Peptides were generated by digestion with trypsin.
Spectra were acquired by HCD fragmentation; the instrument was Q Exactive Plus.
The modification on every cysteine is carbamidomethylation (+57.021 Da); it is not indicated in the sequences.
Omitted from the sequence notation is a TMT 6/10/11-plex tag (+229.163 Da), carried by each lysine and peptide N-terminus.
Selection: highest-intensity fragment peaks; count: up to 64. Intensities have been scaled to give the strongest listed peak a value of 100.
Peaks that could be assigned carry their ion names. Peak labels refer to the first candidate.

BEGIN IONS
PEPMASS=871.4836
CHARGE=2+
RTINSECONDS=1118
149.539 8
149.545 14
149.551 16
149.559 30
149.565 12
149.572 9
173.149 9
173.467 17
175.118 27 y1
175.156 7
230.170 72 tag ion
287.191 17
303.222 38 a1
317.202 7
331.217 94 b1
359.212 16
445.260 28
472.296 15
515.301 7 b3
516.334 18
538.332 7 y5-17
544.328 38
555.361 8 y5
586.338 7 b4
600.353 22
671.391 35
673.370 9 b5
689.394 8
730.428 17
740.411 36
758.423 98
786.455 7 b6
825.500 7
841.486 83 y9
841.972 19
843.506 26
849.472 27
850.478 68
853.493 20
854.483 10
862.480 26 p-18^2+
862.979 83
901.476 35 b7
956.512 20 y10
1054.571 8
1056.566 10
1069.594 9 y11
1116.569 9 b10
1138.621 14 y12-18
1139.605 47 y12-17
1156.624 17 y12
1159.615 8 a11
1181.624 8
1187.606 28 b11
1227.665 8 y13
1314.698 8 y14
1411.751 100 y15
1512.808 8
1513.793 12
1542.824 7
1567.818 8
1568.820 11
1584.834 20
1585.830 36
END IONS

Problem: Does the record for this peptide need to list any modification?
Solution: No reportable modification.

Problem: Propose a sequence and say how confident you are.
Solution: TPSASLDTGGAPVLAR, firm, 99%

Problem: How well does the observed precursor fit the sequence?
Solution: Compared with the calculated m/z (871.4859), the error amounts to -2.7 ppm.